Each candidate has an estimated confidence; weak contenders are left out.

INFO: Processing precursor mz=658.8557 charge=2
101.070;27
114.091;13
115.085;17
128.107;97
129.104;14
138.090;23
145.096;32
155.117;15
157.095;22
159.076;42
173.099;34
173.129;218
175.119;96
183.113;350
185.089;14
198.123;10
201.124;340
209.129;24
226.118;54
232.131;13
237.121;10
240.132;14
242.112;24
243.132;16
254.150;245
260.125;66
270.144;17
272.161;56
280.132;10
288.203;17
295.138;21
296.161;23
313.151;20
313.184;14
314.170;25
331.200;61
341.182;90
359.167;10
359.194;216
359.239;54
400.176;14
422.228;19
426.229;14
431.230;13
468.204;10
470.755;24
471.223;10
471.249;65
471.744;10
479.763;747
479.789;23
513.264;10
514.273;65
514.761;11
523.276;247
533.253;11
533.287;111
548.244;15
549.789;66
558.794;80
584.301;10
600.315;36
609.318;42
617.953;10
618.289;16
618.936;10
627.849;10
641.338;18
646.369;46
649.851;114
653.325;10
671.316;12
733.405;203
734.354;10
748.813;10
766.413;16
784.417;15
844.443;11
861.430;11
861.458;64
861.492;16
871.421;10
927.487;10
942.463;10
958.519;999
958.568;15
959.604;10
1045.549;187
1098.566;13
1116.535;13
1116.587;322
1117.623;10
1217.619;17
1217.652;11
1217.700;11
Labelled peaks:
175.119,y1 +R
288.203,y2 +L
359.239,y3 +A
533.287,y4 +C(pam)
646.369,y5 +L
733.405,y6 +S
861.458,y7 +Q
431.230,y7^2
958.519,y8 +P
479.763,y8^2
1045.549,y9 +S
523.276,y9^2
1116.587,y10 +A
558.794,y10^2
1217.619,y11 +T
609.318,y11^2
201.124,b2 +VT
272.161,b3 +A
359.194,b4 +S
584.301,b6 +PQ
784.417,b8 +SL
844.443,y7-NH3
422.228,y7-H2O^2
470.755,y8-H2O^2
471.249,y8-NH3^2
514.273,y9-H2O^2
514.761,y9-NH3^2
1098.566,y10-H2O
549.789,y10-H2O^2
600.315,y11-H2O^2
183.113,b2-H2O
254.150,b3-H2O
341.182,b4-H2O
653.325,b7-H2O
766.413,b8-H2O
173.129,a2
331.200,a4
649.851,p-H2O^2
159.076,int. AS
198.123,int. PQ-CO
226.118,int. PQ
242.112,int. TAS-H2O
260.125,int. TAS
295.138,int. SPQ-H2O
313.151,int. SPQ
671.316,int. PQSLC(pam)A
101.070,immonium Q
First choice: VTASPQSLC(pam)ALR, highly likely, 90%
Theoretical neutral mass: 1315.6918 Da
Precursor error: +3.8 ppm
Intensity explained: 88%
Bonds covered: 11 of 11
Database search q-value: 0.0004
Order not shown by the fragments: none

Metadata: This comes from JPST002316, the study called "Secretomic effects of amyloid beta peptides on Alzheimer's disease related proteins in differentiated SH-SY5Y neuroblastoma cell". Sample source (organism): Homo sapiens. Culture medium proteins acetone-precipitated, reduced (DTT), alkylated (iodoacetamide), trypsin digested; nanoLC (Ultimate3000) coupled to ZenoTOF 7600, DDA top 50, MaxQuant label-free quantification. Recorded for this sample: strain: SH-SY5Y; material: culture medium (secretome); differentiation: retinoic acid and BDNF; treatment: none; medium: DMEM with 10% FBS; method: nanoLC ZenoTOF 7600 DDA. Digested with trypsin. Fragmentation: HCD.